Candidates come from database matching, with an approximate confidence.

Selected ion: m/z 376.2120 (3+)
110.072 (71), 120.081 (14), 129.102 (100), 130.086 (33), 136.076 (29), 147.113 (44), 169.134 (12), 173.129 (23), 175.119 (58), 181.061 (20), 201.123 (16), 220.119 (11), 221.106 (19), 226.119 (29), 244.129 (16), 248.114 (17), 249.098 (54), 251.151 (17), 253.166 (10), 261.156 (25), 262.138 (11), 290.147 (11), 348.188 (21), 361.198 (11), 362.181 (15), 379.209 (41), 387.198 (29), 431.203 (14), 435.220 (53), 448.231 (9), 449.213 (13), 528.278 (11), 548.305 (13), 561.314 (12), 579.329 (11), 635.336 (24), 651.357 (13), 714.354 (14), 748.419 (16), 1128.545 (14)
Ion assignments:
147.113  y1 +K
261.156  y2 +N
348.188  y3 +S
435.220  y4 +S
548.305  y5 +L
635.336  y6 +S
748.419  y7 +L
379.209  b3 +LQH
579.329  b5 +LS
129.102  y1-H2O
130.086  y1-NH3
244.129  y2-NH3
361.198  b3-H2O
362.181  b3-NH3
561.314  b5-H2O
173.129  internal LS-CO
201.123  internal LS
251.151  internal HL
110.072  Imm-H
Match: LQHLSLSSNK
ID confidence: secure, 99%
Molecular formula: C48H83N15O16

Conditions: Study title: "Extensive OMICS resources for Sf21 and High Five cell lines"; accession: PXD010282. The study's record names Spodoptera frugiperda and Trichoplusia ni. Proteins were proteolysed with trypsin. Peaks come from MaxQuant's processed lists, in which most multiply charged fragments are given as 1+.